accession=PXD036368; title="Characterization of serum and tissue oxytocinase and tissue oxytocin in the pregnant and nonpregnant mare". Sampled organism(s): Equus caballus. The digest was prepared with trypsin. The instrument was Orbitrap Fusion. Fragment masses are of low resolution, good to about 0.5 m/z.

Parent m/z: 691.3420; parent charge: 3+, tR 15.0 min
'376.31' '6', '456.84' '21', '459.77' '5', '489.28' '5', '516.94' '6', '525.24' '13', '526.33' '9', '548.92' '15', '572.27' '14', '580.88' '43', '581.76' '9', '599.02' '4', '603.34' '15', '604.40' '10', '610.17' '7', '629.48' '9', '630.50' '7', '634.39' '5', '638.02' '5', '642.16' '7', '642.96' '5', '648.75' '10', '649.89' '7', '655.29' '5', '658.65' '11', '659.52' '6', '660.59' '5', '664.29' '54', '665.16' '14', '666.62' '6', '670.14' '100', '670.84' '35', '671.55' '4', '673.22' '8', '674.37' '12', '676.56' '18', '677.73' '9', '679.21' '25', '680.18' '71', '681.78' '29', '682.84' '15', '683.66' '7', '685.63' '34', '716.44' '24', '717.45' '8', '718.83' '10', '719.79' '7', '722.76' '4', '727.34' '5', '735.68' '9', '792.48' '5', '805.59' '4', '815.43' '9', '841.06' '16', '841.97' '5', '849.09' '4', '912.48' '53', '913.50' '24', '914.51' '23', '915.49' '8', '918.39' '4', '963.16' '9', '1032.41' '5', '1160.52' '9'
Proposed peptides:
1. M(+15.99)PM(+15.99)ANRGQNQPVLNISNR (99%)
Calculated monoisotopic mass: 2071.0051 Da
Mass error: -0.5 ppm
Share of listed intensity explained: 41%
Bonds covered: 13 of 17
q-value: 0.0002
From protein: Carbamoyl-phosphate synthase [ammonia], mitochondrial (CPS1, A0A5F5PLR6)
Residues: 327-344
Taxon: Equus caballus
Precursor neutral mass: 2071.004 Da
Peak identities: y3 at 376.31, y8++ at 456.84, b8++ at 459.77, y4 at 489.28, b9++ at 516.94, b10++ at 580.88, y5 at 603.34, b11++ at 629.48, y11++ at 642.16, y12++ at 670.84, b12++ at 679.21, parent-H2O+++ at 685.63, y6 at 716.44, y6 13C at 717.45, b13++ at 735.68, b14++ at 792.48, y14++ at 805.59, y7 at 815.43, y15++ at 841.06, b15++ at 849.09, y8 at 912.48, y8 13C at 913.50, b8 at 918.39, y17++ at 963.16, b9 at 1032.41, b10 at 1160.52